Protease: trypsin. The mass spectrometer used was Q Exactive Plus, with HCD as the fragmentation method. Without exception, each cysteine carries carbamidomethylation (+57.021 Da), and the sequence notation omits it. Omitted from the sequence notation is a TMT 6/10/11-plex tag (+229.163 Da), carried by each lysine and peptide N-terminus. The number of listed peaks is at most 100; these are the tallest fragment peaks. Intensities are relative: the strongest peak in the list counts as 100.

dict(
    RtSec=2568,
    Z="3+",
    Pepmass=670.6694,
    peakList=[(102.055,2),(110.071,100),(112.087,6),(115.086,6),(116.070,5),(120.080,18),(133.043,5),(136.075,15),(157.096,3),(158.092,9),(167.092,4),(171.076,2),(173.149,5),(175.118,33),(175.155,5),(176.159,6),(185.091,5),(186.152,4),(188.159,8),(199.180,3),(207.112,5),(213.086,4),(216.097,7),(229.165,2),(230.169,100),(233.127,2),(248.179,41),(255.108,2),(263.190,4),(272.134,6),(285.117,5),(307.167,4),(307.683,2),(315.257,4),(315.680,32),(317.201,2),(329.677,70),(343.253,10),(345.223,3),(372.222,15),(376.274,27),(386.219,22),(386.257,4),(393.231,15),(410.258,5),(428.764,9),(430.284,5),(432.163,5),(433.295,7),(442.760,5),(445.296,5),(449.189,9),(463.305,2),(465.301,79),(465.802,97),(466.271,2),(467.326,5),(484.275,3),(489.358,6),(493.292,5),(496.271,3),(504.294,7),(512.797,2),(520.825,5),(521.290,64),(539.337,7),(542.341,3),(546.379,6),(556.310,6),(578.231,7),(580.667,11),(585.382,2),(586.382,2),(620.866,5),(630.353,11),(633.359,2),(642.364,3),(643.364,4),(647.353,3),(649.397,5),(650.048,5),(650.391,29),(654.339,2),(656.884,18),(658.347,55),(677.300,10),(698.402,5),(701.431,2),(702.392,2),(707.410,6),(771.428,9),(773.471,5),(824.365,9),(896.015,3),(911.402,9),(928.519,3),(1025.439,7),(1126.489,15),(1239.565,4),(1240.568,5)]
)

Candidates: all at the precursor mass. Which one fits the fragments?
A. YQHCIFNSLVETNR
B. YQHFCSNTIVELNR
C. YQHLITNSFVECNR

C, i.e. YQHLITNSFVECNR. Matched b and y ions stand at 5 for A, 8 for B and 16 for C.

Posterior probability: 99%
Peaks accounted for:
m/z 175.118: y1
m/z 449.189: y3
m/z 578.231: y4
m/z 677.300: y5
m/z 824.365: y6
m/z 911.402: y7
m/z 1025.439: y8
m/z 1126.489: y9
m/z 1239.565: y10
m/z 393.231: b1
m/z 521.290: b2
m/z 658.347: b3
m/z 329.677: b3²⁺
m/z 771.428: b4
m/z 386.219: b4²⁺
m/z 442.760: b5²⁺
m/z 158.092: y1-NH3
m/z 272.134: y2-NH3
m/z 432.163: y3-NH3
m/z 484.275: b6-H2O²⁺
m/z 630.353: a3
m/z 216.097: internal-TN
m/z 102.055: imm E
m/z 110.071: imm H
m/z 112.087: imm R-NH3
m/z 120.080: imm F
m/z 133.043: imm C(cam)
m/z 136.075: imm Y
m/z 230.169: whole tag
m/z 1240.568: y10+i